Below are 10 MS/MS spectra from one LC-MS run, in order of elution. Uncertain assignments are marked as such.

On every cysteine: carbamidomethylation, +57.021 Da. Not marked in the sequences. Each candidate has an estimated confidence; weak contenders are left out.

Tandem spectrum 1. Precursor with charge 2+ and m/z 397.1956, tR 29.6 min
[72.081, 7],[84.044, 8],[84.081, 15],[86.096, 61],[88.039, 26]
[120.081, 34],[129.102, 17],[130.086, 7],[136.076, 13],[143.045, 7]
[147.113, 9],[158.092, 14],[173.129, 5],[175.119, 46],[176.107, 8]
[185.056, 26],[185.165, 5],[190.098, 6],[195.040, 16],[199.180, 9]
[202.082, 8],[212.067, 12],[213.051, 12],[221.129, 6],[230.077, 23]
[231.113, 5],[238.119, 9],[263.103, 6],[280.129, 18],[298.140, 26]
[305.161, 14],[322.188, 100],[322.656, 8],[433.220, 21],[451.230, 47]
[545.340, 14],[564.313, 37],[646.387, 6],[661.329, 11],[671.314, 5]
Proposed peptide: not identified
Neutral mass: 792.377 Da

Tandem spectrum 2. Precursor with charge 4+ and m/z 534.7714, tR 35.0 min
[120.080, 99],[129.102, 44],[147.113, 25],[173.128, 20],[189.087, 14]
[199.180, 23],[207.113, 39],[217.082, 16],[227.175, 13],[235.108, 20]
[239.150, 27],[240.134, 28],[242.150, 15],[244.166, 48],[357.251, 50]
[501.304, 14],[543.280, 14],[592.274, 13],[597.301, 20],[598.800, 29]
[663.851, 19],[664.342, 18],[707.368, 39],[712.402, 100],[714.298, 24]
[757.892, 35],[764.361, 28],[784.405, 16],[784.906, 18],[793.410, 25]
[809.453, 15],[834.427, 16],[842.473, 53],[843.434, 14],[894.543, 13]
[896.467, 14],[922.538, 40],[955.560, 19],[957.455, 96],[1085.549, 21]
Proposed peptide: unknown
Neutral mass: 2135.056 Da

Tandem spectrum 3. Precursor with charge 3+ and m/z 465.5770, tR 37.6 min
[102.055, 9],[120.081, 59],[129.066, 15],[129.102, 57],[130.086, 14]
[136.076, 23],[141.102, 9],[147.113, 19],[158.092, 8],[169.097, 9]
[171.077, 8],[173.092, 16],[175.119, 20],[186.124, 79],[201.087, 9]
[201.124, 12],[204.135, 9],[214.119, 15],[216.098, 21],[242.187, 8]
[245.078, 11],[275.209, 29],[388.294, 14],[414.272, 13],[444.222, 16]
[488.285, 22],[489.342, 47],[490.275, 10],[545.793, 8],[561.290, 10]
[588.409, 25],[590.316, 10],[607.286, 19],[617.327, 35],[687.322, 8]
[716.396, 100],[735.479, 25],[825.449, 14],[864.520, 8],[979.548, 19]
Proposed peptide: unknown
Neutral mass: 1393.709 Da

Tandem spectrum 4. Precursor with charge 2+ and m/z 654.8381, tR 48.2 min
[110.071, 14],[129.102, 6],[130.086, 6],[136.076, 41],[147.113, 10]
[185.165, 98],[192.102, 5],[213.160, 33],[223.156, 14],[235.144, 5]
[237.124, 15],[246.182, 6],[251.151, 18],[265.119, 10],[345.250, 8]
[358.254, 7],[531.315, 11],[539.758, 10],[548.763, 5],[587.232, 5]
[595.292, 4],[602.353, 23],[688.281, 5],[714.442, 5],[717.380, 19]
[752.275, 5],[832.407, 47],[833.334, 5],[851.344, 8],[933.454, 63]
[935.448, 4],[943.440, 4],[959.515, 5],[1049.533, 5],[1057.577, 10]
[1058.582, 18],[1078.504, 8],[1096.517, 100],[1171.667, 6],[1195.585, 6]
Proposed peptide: LVDDVIEQYSK - low
Neutral mass: 1307.662 Da
Fragment ions:
y1-H2O: 129.10
y1-NH3: 130.09
Y immonium: 136.08
y1: 147.11
a2: 185.17
b2: 213.16
y9-H2O++: 539.76
y9++: 548.76
y9-H2O: 1078.50
y9: 1096.52
y10: 1195.59

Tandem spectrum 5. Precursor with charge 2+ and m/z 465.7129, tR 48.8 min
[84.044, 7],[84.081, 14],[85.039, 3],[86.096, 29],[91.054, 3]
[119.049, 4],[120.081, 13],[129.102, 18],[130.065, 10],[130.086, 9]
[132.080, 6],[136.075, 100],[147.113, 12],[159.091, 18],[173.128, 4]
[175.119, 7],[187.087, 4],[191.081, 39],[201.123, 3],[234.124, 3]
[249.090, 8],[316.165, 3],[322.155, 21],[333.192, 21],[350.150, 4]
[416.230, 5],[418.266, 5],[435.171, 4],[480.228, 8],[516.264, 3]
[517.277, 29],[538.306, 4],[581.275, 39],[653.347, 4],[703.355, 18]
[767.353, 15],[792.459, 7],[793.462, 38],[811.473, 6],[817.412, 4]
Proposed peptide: none found
Neutral mass: 929.411 Da

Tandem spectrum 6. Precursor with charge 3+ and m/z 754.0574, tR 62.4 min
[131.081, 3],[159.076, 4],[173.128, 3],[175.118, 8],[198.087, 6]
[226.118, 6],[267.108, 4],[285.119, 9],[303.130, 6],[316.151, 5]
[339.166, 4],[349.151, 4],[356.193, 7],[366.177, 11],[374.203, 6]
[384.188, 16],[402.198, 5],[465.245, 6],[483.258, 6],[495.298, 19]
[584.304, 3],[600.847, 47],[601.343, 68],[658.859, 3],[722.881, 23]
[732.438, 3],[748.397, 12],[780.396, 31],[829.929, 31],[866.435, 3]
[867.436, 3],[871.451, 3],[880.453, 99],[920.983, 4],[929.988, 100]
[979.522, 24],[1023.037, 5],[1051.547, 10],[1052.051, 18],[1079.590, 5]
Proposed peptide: unidentified
Neutral mass: 2259.150 Da

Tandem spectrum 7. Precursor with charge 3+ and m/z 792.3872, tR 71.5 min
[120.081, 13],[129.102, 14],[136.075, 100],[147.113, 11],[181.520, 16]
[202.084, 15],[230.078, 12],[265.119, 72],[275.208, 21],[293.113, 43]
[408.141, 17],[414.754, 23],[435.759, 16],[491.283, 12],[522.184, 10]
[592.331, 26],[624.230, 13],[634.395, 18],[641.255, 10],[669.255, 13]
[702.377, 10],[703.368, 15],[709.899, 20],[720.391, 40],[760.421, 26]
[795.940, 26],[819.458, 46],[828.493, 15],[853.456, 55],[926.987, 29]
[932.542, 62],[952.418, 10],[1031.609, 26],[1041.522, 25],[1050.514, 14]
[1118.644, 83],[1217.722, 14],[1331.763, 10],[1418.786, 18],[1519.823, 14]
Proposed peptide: unidentified
Neutral mass: 2374.140 Da
Seems to contain ions of: YEDNFDATSNVSVLVQTTDKK [z=3] - y1 147.11, y2 275.21, b2 293.11, b3 408.14, y4 491.28, b4 522.18, y5 592.33, b5 669.26, y6 720.39, y7 819.46, y8 932.54, y9 1031.61, y10 1118.64, y13 1418.79, y14 1519.82

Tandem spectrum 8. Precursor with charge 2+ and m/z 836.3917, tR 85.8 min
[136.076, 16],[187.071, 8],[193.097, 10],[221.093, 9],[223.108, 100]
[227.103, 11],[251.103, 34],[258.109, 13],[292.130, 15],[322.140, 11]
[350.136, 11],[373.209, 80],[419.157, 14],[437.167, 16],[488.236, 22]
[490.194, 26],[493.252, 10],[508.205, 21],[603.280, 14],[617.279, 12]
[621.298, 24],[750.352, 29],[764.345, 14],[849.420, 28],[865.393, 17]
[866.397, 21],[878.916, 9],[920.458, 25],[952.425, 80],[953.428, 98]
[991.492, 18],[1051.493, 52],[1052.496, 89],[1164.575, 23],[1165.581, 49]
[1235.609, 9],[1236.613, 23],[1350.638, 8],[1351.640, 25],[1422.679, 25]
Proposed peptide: none found
Neutral mass: 1670.769 Da

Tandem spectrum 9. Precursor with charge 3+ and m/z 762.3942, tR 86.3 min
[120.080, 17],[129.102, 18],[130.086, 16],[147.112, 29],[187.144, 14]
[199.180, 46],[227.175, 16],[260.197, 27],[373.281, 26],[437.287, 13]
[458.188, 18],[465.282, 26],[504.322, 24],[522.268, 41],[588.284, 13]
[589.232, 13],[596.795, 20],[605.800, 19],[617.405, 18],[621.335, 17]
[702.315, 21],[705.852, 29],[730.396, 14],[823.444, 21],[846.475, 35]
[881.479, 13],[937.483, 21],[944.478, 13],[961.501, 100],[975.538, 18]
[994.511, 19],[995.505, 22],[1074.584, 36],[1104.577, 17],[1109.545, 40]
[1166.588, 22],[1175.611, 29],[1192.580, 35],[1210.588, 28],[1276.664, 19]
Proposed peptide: no confident match
Neutral mass: 2284.161 Da
Seems to contain ions of: IITHPNFNGNTLDNDIMLIK [z=3] - y1 147.11, b2 227.18, y2 260.20, y3 373.28, b4 465.28, y4 504.32, y5 617.41, b7 823.44, y7 846.48, b8 937.48, y8 961.50, b9 994.51, y9 1074.58

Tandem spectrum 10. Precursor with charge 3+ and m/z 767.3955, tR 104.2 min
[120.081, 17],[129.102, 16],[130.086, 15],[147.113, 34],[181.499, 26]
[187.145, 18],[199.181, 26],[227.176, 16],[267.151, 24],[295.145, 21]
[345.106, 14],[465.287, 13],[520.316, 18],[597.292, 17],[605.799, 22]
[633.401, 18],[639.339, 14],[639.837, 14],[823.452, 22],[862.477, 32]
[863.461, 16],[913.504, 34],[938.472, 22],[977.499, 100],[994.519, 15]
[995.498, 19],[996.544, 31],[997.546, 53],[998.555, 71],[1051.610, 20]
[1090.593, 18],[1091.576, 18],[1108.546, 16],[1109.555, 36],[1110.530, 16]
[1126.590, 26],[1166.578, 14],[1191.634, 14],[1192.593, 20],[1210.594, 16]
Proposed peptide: no peptide assigned
Neutral mass: 2299.165 Da

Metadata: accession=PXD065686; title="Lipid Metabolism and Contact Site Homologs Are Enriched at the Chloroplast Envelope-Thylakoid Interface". Sample from Lathyrus oleraceus. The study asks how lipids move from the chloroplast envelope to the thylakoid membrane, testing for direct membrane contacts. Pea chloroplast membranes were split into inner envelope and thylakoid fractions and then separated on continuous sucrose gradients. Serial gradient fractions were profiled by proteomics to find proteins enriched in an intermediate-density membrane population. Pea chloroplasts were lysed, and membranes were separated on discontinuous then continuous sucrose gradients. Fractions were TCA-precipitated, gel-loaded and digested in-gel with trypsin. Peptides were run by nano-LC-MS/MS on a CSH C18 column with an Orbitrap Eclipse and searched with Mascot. Experimental condition: material: chloroplast membrane fraction; extract: sucrose gradient membrane fraction, in-gel tryptic digest. enzyme=trypsin. Mass spectrometer: Orbitrap Eclipse.